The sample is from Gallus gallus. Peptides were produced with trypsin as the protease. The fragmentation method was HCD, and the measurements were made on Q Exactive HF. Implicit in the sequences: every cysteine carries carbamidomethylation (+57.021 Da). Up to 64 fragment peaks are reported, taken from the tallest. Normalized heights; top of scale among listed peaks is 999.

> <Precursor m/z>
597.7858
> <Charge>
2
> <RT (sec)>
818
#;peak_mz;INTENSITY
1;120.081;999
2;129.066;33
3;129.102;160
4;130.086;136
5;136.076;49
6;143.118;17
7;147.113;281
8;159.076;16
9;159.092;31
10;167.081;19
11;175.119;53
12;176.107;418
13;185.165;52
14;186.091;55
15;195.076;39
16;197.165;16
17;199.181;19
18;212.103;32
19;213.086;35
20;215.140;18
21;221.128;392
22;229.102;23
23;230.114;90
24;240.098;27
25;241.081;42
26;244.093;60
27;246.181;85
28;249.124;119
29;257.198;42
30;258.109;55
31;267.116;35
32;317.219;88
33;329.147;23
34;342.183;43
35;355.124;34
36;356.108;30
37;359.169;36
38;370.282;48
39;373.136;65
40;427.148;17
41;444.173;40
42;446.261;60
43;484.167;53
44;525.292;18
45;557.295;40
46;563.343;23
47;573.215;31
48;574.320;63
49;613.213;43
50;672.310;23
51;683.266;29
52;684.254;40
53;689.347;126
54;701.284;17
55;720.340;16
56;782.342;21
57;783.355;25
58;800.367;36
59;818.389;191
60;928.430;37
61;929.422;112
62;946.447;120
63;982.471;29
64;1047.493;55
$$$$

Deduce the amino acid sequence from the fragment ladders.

Converting the precursor at m/z 597.7858 (2+) to neutral mass gives 1193.557 Da.

y ladder, starting at 19.018 for water plus a proton, read from the C-terminus:
y1 147.113: +128.095 = K
y2 246.181: +99.068 = V
y3 317.219: +71.038 = A
y4 446.261: +129.042 = E
y5 574.320: +128.059 = Q
y6 689.347: +115.027 = D
y7 818.389: +129.042 = E
y8 946.447: +128.058 = Q
y9 1047.493: +101.046 = T
From the final y ion to the full peptide (MH+): 147.07 = F

The matched peptide reads FTQEDQEAVK and has a calculated mass of 1193.556 Da.

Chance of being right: 99%
Labelled peaks:
120.081 immonium F
129.102 y1-H2O
130.086 y1-NH3
147.113 y1
212.103 int TQ-H2O
221.128 a2
230.114 int TQ
240.098 int QE-H2O
244.093 int DQ
246.181 y2
249.124 b2
258.109 int QE
317.219 y3
329.147 int QEA
355.124 int QED-H2O
359.169 b3-H2O
373.136 int QED
444.173 int DQEA
446.261 y4
557.295 y5-NH3
574.320 y5
689.347 y6
818.389 y7
928.430 y8-H2O
929.422 y8-NH3
946.447 y8
1047.493 y9